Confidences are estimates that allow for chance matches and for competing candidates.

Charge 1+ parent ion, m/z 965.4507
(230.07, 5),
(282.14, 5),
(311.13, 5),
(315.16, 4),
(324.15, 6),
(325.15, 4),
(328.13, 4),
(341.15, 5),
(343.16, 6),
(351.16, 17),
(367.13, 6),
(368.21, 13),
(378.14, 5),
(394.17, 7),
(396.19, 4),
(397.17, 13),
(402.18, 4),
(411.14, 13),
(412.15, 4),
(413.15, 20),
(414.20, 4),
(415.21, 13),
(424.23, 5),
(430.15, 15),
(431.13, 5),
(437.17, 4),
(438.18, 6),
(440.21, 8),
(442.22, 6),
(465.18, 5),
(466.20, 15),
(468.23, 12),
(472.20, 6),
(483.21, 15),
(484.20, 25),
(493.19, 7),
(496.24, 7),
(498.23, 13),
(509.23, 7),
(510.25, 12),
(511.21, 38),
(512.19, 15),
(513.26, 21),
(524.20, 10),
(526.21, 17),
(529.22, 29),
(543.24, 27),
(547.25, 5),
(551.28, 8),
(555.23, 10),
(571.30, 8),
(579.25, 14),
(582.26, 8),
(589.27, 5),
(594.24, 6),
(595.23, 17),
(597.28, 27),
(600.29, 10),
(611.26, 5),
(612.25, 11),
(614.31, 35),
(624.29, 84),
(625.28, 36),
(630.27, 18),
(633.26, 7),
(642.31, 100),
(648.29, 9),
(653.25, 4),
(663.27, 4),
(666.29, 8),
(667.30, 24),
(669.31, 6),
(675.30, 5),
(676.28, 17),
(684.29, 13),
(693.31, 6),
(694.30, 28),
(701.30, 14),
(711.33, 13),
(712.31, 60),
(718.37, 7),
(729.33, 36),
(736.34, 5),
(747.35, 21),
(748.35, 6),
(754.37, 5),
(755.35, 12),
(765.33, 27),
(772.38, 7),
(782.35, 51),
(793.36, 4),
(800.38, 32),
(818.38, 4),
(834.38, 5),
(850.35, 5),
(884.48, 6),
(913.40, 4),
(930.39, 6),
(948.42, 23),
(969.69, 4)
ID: SPPSVSSSAF
Probability correct: 98%
PTMs: none
Formula: C42H64N10O16
Precursor mass error: -7.0 ppm
Matched intensity: 34%
Bond coverage: 6 of 9
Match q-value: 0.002
Protein: Homeodomain-interacting protein kinase 1 (HIPK1, Q86Z02)
Protein positions: 9-18
Organism: Homo sapiens
Residues the ladder does not order: S1-P3
Ion assignments:
642.31 → b7
624.29 → b7-H2O
782.35 → b9-H2O
729.33 → b8
614.31 → a7
800.38 → b9
597.28 → y6
948.42 → prec-NH3
579.25 → y6-H2O
684.29 → y7
711.33 → b8-H2O
498.23 → y5
468.23 → b5
666.29 → y7-H2O
772.38 → a9
324.15 → y3
282.14 → b3

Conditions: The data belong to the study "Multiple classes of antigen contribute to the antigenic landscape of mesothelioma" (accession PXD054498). The analysed material came from Homo sapiens. The sample: material: pleural effusion cells; clinical group: epithelioid malignant pleural mesothelioma; extract: HLA class I peptides (W6/32 immunoprecipitation). Enzyme: none (no digestion step). MS instrument: Bruker Daltonics timsTOF series.